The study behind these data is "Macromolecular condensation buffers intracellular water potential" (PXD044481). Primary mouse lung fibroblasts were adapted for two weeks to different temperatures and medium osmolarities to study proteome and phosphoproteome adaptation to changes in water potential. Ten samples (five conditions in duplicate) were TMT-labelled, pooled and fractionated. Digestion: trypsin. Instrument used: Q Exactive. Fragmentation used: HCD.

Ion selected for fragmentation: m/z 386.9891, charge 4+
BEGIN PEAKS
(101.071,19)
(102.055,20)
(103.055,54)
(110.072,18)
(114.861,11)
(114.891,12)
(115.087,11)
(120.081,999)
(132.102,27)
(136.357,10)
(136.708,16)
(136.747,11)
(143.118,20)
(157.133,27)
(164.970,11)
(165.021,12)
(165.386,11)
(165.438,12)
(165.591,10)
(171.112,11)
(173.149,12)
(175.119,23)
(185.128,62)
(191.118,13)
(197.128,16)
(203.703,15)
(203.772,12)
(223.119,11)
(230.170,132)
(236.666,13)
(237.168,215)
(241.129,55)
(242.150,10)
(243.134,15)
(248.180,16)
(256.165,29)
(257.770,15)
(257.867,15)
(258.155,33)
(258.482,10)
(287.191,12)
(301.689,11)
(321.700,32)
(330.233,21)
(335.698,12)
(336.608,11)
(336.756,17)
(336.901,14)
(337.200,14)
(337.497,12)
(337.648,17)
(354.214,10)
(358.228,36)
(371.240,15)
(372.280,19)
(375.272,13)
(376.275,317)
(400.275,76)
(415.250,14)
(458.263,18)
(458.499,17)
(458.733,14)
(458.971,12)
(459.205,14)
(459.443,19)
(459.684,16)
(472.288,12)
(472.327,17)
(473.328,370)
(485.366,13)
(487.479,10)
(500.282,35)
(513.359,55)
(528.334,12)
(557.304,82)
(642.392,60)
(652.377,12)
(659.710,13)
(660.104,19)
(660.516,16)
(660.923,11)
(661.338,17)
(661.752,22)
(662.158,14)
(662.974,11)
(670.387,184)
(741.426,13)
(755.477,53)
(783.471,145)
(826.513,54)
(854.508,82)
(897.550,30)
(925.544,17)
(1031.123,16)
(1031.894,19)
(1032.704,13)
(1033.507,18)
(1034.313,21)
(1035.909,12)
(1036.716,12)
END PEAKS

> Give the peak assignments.
  376.275 y1 +K[TMT6plex]
  473.328 y2 +P
  237.168 y2(2+)
  258.155 b2 +TR
  371.240 b3 +I
  500.282 b4 +E
  557.304 b5 +G
  670.387 b6 +L
  335.698 b6(2+)
  783.471 b7 +L
  854.508 b8 +A
  925.544 b9 +A
  241.129 b2-17
  354.214 b3-17
  652.377 b6-18
  472.288 a4
  642.392 a6
  755.477 a7
  826.513 a8
  897.550 a9
  143.118 GL-28 internal
  157.133 LA-28 internal
  171.112 GL internal
  185.128 LA internal
  243.134 IE internal
  256.165 LAA internal
  102.055 immonium E
  120.081 immonium F
  230.170 tag ion

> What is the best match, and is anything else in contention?
1. TRIEGLLAAFPK[TMT6plex] 99%

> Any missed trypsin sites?
Missed cleavage count: 1; located after R2.

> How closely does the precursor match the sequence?
Calculation gives m/z 386.9895, hence an error of -1.0 ppm.